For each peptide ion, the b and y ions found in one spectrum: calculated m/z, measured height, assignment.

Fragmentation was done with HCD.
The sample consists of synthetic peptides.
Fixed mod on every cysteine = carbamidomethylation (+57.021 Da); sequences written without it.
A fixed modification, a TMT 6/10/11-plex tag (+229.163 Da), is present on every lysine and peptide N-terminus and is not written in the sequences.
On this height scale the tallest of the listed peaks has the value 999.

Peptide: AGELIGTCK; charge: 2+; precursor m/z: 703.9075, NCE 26
[
301.207 → 220 "b1"
358.229 → 90 "b2"
376.276 → 330 "y1"
487.271 → 430 "b3"
536.306 → 120 "y2"
600.355 → 470 "b4"
637.354 → 100 "y3"
694.376 → 999 "y4"
713.440 → 549 "b5"
770.461 → 120 "b6"
807.460 → 320 "y5"
871.509 → 90 "b7"
920.544 → 350 "y6"
1031.539 → 110 "b8"
1106.608 → 280 "y8"
]

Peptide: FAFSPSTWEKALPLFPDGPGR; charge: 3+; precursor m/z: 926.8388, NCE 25
[
386.215 → 999 "y4"
598.294 → 83 "y6"
820.448 → 83 "b10++"
855.966 → 166 "b11++"
912.508 → 749 "b12++"
955.500 → 250 "y9"
1091.111 → 250 "b15++"
1197.151 → 999 "b17++"
1201.639 → 83 "y20++"
]

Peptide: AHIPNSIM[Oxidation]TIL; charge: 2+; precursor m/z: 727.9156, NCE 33
[
245.186 → 61 "y2"
301.207 → 31 "b1"
381.727 → 108 "b5++"
425.243 → 400 "b6++"
438.266 → 323 "b2"
481.785 → 230 "b7++"
493.269 → 31 "y4"
551.350 → 999 "b3"
555.302 → 953 "b8++"
605.826 → 353 "b9++"
662.368 → 61 "b10++"
762.446 → 92 "b5"
849.478 → 138 "b6"
904.481 → 46 "y8"
962.562 → 230 "b7"
1109.598 → 46 "b8"
]

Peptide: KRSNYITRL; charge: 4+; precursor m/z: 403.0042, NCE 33
[
132.102 → 90 "y1"
248.515 → 80 "b2+++"
288.203 → 50 "y2"
294.218 → 60 "b1++"
315.540 → 80 "b4+++"
369.894 → 100 "b5+++"
389.251 → 999 "y3"
407.589 → 100 "b6+++"
415.784 → 60 "b3++"
441.271 → 200 "b7+++"
472.806 → 50 "b4++"
502.335 → 340 "y4"
511.791 → 30 "y8++"
554.337 → 90 "b5++"
610.879 → 60 "b6++"
665.398 → 80 "y5"
779.441 → 30 "y6"
866.473 → 30 "y7"
]

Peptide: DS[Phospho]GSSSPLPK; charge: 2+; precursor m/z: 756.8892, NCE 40
[
345.197 → 290 "b1"
376.276 → 160 "y1"
473.328 → 999 "y2"
512.195 → 20 "b2"
586.413 → 30 "y3"
656.249 → 10 "b4"
683.465 → 150 "y4"
770.497 → 40 "y5"
1001.583 → 20 "y8"
]

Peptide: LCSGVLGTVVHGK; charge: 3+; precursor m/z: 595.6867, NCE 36
[
285.682 → 709 "y3++"
335.216 → 120 "y4++"
343.254 → 60 "b1"
376.276 → 230 "y1"
384.750 → 30 "y5++"
433.297 → 999 "y2"
435.274 → 20 "y6++"
463.785 → 30 "y7++"
503.285 → 50 "b2"
520.327 → 20 "y8++"
570.356 → 819 "y3"
590.317 → 40 "b3"
647.338 → 230 "b4"
669.424 → 330 "y4"
676.882 → 20 "b11++"
721.903 → 10 "y12++"
746.407 → 669 "b5"
768.493 → 70 "y5"
859.491 → 210 "b6"
869.541 → 30 "y6"
916.512 → 210 "b7"
926.562 → 70 "y7"
1017.560 → 310 "b8"
1039.646 → 20 "y8"
1116.628 → 160 "b9"
1215.697 → 110 "b10"
]

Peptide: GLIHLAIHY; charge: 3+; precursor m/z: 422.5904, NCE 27
[
182.081 → 230 "y1"
287.192 → 30 "b1"
319.140 → 390 "y2"
325.713 → 629 "b4++"
377.206 → 190 "y6++"
382.255 → 340 "b5++"
400.276 → 410 "b2"
417.774 → 999 "b6++"
432.224 → 50 "y3"
474.316 → 280 "b7++"
503.261 → 230 "y4"
513.360 → 989 "b3"
542.845 → 50 "b8++"
616.345 → 360 "y5"
650.419 → 170 "b4"
753.404 → 70 "y6"
834.540 → 120 "b6"
947.624 → 190 "b7"
]

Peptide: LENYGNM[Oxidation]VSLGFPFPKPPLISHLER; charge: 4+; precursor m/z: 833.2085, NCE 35
[
175.119 → 100 "y1"
304.162 → 10 "y2"
343.254 → 50 "b1"
417.246 → 20 "y3"
472.297 → 80 "b2"
482.782 → 20 "y8++"
505.978 → 30 "y11+++"
531.309 → 90 "y9++"
554.305 → 20 "y4"
555.001 → 20 "y12+++"
586.340 → 250 "b3"
587.352 → 80 "y13+++"
636.375 → 10 "y14+++"
641.337 → 60 "y5"
709.938 → 40 "y10++"
749.403 → 190 "b4"
754.421 → 40 "y6"
758.464 → 999 "y11++"
806.425 → 230 "b5"
831.998 → 140 "y12++"
867.505 → 10 "y7"
880.525 → 929 "y13++"
920.468 → 450 "b6"
954.059 → 130 "y14++"
964.557 → 80 "y8"
982.570 → 350 "y15++"
1039.112 → 120 "y16++"
1061.610 → 549 "y9"
1067.503 → 200 "b7"
1082.628 → 240 "y17++"
1132.162 → 50 "y18++"
1166.571 → 60 "b8"
1253.603 → 40 "b9"
1418.868 → 20 "y10"
1423.709 → 30 "b11"
1515.921 → 110 "y11"
1570.777 → 10 "b12"
1662.989 → 20 "y12"
1760.042 → 30 "y13"
]

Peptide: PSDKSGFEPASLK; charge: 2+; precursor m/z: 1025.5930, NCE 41
[
376.276 → 999 "y1"
414.255 → 110 "b2"
489.360 → 210 "y2"
529.282 → 849 "b3"
576.392 → 300 "y3"
589.335 → 60 "b7++"
653.856 → 90 "b8++"
702.382 → 70 "b9++"
744.482 → 759 "y5"
761.456 → 130 "y10++"
886.540 → 110 "b4"
973.572 → 100 "b5"
1030.593 → 100 "b6"
1164.646 → 80 "y9"
1177.662 → 110 "b7"
1306.704 → 250 "b8"
]

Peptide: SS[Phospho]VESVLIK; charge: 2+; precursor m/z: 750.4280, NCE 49
[
317.202 → 519 "b1"
376.276 → 999 "y1"
484.201 → 30 "b2"
489.360 → 410 "y2"
602.444 → 300 "y3"
701.512 → 50 "y4"
712.312 → 30 "b4"
788.544 → 50 "y5"
]

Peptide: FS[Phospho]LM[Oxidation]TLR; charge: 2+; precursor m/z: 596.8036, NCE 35
[
175.119 → 999 "y1"
288.203 → 340 "y2"
377.239 → 280 "b1"
389.251 → 270 "y3"
544.237 → 130 "b2"
649.370 → 170 "y5"
657.321 → 50 "b3"
804.356 → 50 "b4"
]